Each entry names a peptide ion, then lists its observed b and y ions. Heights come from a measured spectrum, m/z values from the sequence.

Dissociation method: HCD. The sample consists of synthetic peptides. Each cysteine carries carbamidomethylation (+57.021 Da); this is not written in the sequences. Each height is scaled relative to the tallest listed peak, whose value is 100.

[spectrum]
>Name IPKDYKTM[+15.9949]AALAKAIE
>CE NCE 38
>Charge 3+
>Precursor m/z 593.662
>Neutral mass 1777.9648
#Ion m/z, Abund, label
148.060, 93, y1
211.144, 33, b2
261.145, 100, y2
332.182, 8, y3
339.239, 7, b3
454.266, 12, b4
460.277, 52, y4
497.257, 4, b8(2+)
531.314, 33, y5
532.776, 10, b9(2+)
568.294, 40, b10(2+)
617.329, 7, b5
624.836, 7, b11(2+)
644.398, 20, y6
660.355, 8, b12(2+)
663.360, 13, y12(2+)
715.435, 13, y7
720.874, 16, y13(2+)
759.921, 10, b14(2+)
784.921, 18, y14(2+)
786.472, 13, y8
833.448, 5, y15(2+)
933.507, 7, y9
1034.555, 7, y10
1135.582, 16, b10

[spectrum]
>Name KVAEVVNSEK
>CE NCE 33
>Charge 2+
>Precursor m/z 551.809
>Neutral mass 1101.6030
#Ion m/z, Abund, label
147.113, 26, y1
228.171, 9, b2
299.208, 4, b3
363.187, 12, y3
428.250, 2, b4
477.230, 22, y4
576.299, 18, y5
626.387, 5, b6
675.367, 14, y6
804.410, 15, y7
827.462, 5, b8
875.447, 100, y8
956.505, 5, b9
974.515, 36, y9

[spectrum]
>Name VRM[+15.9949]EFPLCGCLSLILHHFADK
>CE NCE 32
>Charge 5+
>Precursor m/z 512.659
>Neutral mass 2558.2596
#Ion m/z, Abund, label
147.113, 31, y1
202.110, 3, b3(2+)
256.177, 7, b2
262.140, 15, y2
266.631, 13, b4(2+)
309.156, 6, y5(2+)
333.177, 11, y3
340.165, 32, b5(2+)
377.685, 18, y6(2+)
388.692, 28, b6(2+)
403.212, 8, b3
434.227, 31, y7(2+)
445.234, 18, b7(2+)
480.245, 22, y4
490.769, 42, y8(2+)
504.266, 27, y13(3+)
525.249, 12, b8(2+)
532.255, 100, b4
547.311, 39, y9(2+)
553.760, 6, b9(2+)
557.610, 12, y14(3+)
590.827, 76, y10(2+)
617.304, 51, y5
627.655, 22, y16(3+)
633.775, 6, b10(2+)
647.369, 20, y11(2+)
679.323, 98, b5
727.385, 13, y12(2+)
754.363, 40, y6
755.895, 21, y13(2+)
835.911, 29, y14(2+)
867.447, 38, y7
889.460, 28, b7
980.531, 20, y8
1049.491, 5, b8
1093.615, 8, y9
1180.647, 8, y10

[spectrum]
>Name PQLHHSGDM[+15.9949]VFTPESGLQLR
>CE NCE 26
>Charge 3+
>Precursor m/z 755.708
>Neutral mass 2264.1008
#Ion m/z, Abund, label
175.119, 2, y1
226.119, 5, b2
288.203, 1, y2
339.203, 2, b3
416.262, 1, y3
436.704, 4, b8(2+)
450.251, 41, y8(2+)
476.262, 3, b4
500.775, 15, y9(2+)
510.222, 39, b9(2+)
559.756, 52, b10(2+)
586.367, 5, y5
613.320, 4, b5
623.843, 1, y11(2+)
633.290, 37, b11(2+)
673.399, 11, y6
683.814, 40, b12(2+)
700.353, 2, b6
732.340, 1, b13(2+)
757.374, 1, b7
796.862, 3, b14(2+)
802.442, 7, y7
872.401, 3, b8
895.431, 2, y16(2+)
899.495, 100, y8
1000.542, 32, y9
1019.436, 3, b9
1020.502, 4, y18(2+)
1084.531, 1, y19(2+)
1118.505, 6, b10
1147.611, 15, y10
1246.679, 1, y11
1265.573, 5, b11
1366.621, 4, b12